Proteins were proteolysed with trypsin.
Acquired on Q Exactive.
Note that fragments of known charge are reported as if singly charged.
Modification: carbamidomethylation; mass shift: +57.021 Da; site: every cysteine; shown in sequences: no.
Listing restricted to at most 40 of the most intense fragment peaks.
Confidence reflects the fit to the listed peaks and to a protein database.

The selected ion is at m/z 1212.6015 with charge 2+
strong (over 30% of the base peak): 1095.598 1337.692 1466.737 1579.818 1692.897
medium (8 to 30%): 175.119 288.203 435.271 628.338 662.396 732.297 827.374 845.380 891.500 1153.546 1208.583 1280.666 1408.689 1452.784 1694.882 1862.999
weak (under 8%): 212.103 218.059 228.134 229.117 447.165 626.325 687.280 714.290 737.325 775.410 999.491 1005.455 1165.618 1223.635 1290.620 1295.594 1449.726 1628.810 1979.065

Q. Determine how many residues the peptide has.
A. 22 residues long.

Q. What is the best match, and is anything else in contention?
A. GCQTDGLLLEGGQGFTQNLFIR
P(correct): 0.99
Close rivals: n/a

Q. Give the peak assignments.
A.
y1 +R 175.119
y2 +I 288.203
y3 +F 435.271
y5 +NL 662.396
y7 +TQ 891.500
y9 +GF 1095.598
y10 +Q 1223.635
y11 +G 1280.666
y12 +G 1337.692
y13 +E 1466.737
y14 +L 1579.818
y15 +L 1692.897
y17 +GL 1862.999
b2 +GC 218.059
b4 +QT 447.165
b7 +DGL 732.297
b8 +L 845.380
y13-NH3 1449.726
b7-H2O 714.290
b8-H2O 827.374
int(NL) 228.134

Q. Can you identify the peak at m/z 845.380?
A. The m/z 845.380 peak is b8, meaning the first 8 residues (GCQTDGLL), charge 1+.

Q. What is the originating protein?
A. Glycerol-3-phosphate dehydrogenase (NEMVEDRAFT_v1g246617, A7SPN7), residues 419 to 440.

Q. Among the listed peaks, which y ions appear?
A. y1, y2, y3, y5, y7, y9, y10, y11, y12, y13, y14, y15 and y17.